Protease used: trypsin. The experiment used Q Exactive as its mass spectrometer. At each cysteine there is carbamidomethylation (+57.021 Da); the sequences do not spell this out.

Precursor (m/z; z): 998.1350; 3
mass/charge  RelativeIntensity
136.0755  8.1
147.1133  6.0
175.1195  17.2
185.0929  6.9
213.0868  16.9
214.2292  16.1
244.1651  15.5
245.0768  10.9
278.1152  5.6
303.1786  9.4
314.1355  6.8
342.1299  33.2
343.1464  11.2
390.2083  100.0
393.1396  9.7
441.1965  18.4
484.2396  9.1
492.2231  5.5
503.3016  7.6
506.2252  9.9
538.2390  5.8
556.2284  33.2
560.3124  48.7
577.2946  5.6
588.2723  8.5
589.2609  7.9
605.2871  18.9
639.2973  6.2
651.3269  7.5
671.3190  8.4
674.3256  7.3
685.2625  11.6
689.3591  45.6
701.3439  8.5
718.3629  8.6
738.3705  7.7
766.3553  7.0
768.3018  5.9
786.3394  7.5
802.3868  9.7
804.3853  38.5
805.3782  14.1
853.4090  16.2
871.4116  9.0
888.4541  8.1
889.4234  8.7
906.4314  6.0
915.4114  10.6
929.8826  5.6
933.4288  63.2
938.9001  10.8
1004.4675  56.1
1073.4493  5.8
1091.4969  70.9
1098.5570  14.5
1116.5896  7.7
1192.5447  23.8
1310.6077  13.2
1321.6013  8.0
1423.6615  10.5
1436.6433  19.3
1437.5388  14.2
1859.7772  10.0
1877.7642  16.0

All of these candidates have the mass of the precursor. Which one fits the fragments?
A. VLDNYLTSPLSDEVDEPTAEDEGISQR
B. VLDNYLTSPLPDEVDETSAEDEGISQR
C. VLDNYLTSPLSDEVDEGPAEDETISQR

(B)
Matched b and y ions stand at 13 for A, 16 for B and 8 for C.

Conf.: confident
Explained peaks: 136.08 is imm Y, 175.12 is y1, 185.09 is SP internal, 213.09 is PD internal, 245.08 is DE internal, 278.12 is NY internal, 303.18 is y2, 342.13 is PDE internal, 390.21 is y3, 393.14 is DNY internal, 441.20 is PDEV internal, 503.30 is y4, 506.23 is LDNY internal, 556.23 is PDEVD internal, 560.31 is y5, 577.29 is a5, 588.27 is b5-NH3, 605.29 is b5, 689.36 is y6, 701.34 is b6-NH3, 718.36 is b6, 802.39 is b7-NH3, 804.39 is y7, 888.45 is b8-H2O, 889.42 is b8-NH3, 915.41 is y8-H2O, 929.88 is y17-H2O^2, 933.43 is y8, 938.90 is y17^2, 1004.47 is y9, 1091.50 is y10, 1116.59 is b10, 1192.54 is y11, 1321.60 is y12, 1859.78 is y17-NH3